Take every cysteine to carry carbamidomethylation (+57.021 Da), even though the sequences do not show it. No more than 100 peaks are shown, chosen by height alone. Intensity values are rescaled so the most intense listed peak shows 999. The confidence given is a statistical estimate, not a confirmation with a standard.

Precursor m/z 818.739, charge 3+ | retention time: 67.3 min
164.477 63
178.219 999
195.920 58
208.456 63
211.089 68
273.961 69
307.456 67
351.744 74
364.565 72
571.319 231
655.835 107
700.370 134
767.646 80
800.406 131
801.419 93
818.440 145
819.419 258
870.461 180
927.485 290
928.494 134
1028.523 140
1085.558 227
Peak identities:
ion	m/z
y9	927.485
y5	571.319
y11	1085.558
y8	870.461
y10	1028.523
y9 isotope	928.494
y6	700.370
b7	800.406
y13++	655.835
Interpretation: GCK(gg)GLGLGTEGPQGTGGLEPDLAR
Probability correct: 90%
Not ruled out: -
PTMs: a diglycine remnant of ubiquitin on K3
Calculated mass: 2453.1969 Da
Backbone bonds with an ion: 8 of 23
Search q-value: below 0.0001
Protein: E3 ubiquitin-protein ligase RNF31 (RNF31, Q96EP0)
Location: 328-351
Species: Homo sapiens
Neutral mass: 2453.195 Da
Order not shown by the fragments: G1-L7, G8-G11, P12-Q13, G17-L18, P20-R24

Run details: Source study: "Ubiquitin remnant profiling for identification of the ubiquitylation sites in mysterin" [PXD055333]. Biological source: Homo sapiens. Conditions of this sample: strain: HEK293T; material: cells; genotype: mysterin wild type overexpression; extract: K-ε-GG ubiquitin remnant peptide enrichment. Digest: trypsin. For these measurements the instrument was Orbitrap Fusion Lumos and fragmentation was done by HCD.